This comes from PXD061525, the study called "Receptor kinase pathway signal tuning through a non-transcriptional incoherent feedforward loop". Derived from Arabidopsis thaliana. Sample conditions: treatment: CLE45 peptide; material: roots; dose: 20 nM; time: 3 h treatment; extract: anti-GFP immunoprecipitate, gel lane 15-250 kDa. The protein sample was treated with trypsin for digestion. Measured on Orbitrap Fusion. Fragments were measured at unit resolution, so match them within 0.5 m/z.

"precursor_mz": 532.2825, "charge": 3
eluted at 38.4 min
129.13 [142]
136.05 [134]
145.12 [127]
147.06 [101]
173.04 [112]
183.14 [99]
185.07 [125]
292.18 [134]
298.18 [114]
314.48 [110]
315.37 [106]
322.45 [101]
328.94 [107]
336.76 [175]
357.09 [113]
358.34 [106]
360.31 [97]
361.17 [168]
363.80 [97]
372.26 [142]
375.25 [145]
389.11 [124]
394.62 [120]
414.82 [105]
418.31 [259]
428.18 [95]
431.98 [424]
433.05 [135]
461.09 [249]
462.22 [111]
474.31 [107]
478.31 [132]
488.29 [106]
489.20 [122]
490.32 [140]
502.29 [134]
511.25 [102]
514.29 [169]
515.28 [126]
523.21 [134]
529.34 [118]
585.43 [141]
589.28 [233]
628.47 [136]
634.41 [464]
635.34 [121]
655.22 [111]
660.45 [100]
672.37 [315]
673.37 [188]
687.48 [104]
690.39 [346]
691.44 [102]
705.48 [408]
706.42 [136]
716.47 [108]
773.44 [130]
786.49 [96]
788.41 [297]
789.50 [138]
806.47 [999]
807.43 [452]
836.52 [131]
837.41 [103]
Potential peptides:
1. SPIYQTVTATDGTIK | confident, 99%
Modifications: none
Chemical formula: C70H115N17O25
Calculated monoisotopic mass: 1593.8250 Da
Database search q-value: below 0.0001
Protein match: Radical SAM superfamily protein (At2g39670, F4IVY6)
Species: Arabidopsis thaliana
Stretches of unproven order: S1-P2, Y4-T6, T10-D11, G12-I14
Ions assigned: 806.47 = y8 | 634.41 = y6 | 807.43 = y8 isotope | 705.48 = y7 | 690.39 = b6 | 672.37 = b6-H2O | 418.31 = y4 | 589.28 = b5 or b11^2 | 129.13 = y1-H2O | 706.42 = y7 isotope | 136.05 = imm. Y | 185.07 = b2 | 635.34 = y6 isotope | 298.18 = b3 | 691.44 = b6 isotope | 147.06 = y1